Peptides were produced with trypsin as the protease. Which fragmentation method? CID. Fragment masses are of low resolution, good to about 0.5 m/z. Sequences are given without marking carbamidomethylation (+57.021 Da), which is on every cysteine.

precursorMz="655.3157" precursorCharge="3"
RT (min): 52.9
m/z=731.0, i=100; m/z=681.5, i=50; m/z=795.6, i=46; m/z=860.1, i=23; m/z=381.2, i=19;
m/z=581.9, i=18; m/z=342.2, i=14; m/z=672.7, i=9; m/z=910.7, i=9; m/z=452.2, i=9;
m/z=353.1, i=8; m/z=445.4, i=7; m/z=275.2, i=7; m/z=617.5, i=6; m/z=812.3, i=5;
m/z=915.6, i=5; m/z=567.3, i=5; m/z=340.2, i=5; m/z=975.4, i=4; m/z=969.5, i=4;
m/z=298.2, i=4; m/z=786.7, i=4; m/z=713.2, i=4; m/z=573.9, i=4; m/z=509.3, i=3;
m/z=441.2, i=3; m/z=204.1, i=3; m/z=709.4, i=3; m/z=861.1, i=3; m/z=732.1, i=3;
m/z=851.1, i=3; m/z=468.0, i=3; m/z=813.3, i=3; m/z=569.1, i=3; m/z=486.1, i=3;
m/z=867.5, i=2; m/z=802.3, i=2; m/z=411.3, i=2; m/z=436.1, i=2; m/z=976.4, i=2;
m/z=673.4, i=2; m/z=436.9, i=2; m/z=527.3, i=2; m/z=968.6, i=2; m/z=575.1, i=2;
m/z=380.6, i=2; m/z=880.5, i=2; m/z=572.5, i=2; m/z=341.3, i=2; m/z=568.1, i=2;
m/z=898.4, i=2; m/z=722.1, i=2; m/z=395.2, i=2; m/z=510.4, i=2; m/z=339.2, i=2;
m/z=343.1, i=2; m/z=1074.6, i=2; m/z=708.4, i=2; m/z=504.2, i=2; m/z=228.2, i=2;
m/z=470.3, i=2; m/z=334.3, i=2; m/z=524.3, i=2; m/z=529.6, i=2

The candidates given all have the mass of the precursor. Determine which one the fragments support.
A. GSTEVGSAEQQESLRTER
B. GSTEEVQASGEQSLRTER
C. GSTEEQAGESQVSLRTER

GSTEEVQASGEQSLRTER, labeled B. Matched b and y fragment ions: 9 for A, 12 for B and 7 for C.

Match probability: 99%
Marked peaks: y6²⁺ 381.2, b5-H2O 486.1, y10²⁺ 581.9, y11²⁺ 617.5, y12-H2O²⁺ or y12-NH3²⁺ 672.7, y12²⁺ 681.5, b7-H2O 713.2, y13²⁺ 731.0, y14²⁺ 795.6, b8 802.3, y15²⁺ 860.1, y16²⁺ 910.7